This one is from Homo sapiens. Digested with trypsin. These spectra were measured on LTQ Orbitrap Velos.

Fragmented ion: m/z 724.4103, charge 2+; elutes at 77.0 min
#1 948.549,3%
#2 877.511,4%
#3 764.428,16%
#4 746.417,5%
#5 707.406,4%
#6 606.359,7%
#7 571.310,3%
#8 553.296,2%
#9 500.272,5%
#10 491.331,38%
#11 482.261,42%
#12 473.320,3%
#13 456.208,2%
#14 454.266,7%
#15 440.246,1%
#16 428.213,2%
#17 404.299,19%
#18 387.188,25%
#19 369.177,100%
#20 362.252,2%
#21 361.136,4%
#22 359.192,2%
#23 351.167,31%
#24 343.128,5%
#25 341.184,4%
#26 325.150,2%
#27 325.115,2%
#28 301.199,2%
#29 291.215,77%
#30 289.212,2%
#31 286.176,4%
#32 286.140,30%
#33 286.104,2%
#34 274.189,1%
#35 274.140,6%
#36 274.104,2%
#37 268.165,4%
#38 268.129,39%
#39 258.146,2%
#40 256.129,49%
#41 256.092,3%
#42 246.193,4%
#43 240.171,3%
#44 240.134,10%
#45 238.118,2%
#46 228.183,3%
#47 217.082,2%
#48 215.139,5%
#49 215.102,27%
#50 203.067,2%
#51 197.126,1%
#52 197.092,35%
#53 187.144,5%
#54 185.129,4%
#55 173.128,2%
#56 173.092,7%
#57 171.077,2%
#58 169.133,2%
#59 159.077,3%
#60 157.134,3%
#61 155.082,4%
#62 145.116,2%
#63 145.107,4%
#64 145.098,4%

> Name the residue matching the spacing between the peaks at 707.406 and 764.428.
gap=57.022; residue=glycine (G); residue mass=57.021

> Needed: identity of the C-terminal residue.
K, lysine.

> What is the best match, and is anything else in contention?
[+42.0106]-ATATIALGTDSIK[+144.1021]
Estimated confidence: firm, 99%

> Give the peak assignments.
369.18 is b4-H2O+, 291.22 is y1+, 256.13 is internal-TAT-H2O, 482.26 is b5-H2O+, 268.13 is b3-H2O+, 491.33 is y3+, 197.09 is b2-H2O+, 286.14 is b3+, 215.10 is b2+, 387.19 is b4+, 404.30 is y2+, 764.43 is y6+, 606.36 is y4+, 173.09 is internal-TA, 274.14 is internal-TAT, 187.14 is internal-TI-CO, 746.42 is y6-H2O+, 500.27 is b5+, 215.14 is internal-TI, 145.10 is internal-TA-CO, 707.41 is y5+, 268.17 is internal-ATI-H2O, 286.18 is internal-ATI, 877.51 is y7+, 185.13 is internal-IA, 155.08 is internal-TA-H2O, 361.14 is internal-GTDS, 571.31 is b6+, 256.09 is internal-GTD-H2O, 157.13 is internal-IA-CO, 473.32 is y3-H2O+, 948.55 is y8+, 159.08 is internal-GT, 258.15 is a3+, 359.19 is a4+, 553.30 is b6-H2O+, 203.07 is internal-DS, 217.08 is internal-TD, 274.10 is internal-GTD, 274.19 is y1-NH3+

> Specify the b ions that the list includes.
b2, b3, b4, b5 and b6.

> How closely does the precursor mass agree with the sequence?
By calculation the m/z is 724.4099, which means an error of +0.6 ppm.

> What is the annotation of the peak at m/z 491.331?
m/z 491.331 is y3+: the last 3 residues (SIK), charge 1+.